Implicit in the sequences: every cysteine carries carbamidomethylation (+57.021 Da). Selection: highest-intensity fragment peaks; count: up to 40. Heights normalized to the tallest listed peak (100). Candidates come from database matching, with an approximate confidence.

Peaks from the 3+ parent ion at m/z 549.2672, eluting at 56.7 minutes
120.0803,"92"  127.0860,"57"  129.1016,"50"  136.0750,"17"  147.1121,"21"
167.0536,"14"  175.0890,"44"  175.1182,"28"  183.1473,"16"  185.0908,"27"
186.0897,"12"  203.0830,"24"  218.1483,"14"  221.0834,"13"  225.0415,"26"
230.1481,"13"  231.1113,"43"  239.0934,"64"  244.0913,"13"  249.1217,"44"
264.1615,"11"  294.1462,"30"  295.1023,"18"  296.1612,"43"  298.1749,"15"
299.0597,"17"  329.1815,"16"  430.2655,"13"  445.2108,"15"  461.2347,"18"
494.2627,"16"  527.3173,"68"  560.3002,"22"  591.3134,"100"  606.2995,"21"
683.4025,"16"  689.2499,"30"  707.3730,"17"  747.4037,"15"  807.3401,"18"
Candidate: AMEGDQGPLGVPSIM[Oxidation]K (90%)
Chemical formula: C69H116N18O24S2
Calculated mass: 1644.7851 Da
Bond coverage: 7 of 15
Protein match: Elongation factor Tu (tufB, A0A0K2G9S8)
Taxon: Nitrospira moscoviensis
Neutral mass: 1644.780 Da
Order not fixed by the main ion series: A1-M2, E3-G7, P8-L9, G10-V11, S13-I14
Ions assigned: y1-H2O 129.1016; y1 147.1121; a2 175.0890; b2 203.0830; y2-CH4SO 230.1481; y5-CH4SO^2 264.1615; y2 294.1462; y5^2 296.1612; internal-PSI 298.1749; y4-CH4SO 430.2655; internal-PSIM[Oxidation] 445.2108; y4 494.2627; y5-CH4SO 527.3173; y5 591.3134; y7-CH4SO 683.4025; b7 689.2499; y7 747.4037

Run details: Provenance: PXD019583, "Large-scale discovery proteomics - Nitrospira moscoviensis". This sample is of Nitrospira moscoviensis origin. Recorded for this sample: run type: fraction series; strain: M-1; genome: NZ_CP011801.1; material: cells; medium: NOB mineral salts medium with nitrite; setting: membrane bioreactor, steady state; extract: soluble protein fraction, high pH reversed-phase fractionated; fraction: high pH fraction 4. Digestion of the proteins employed trypsin. Analysis was carried out on Q Exactive.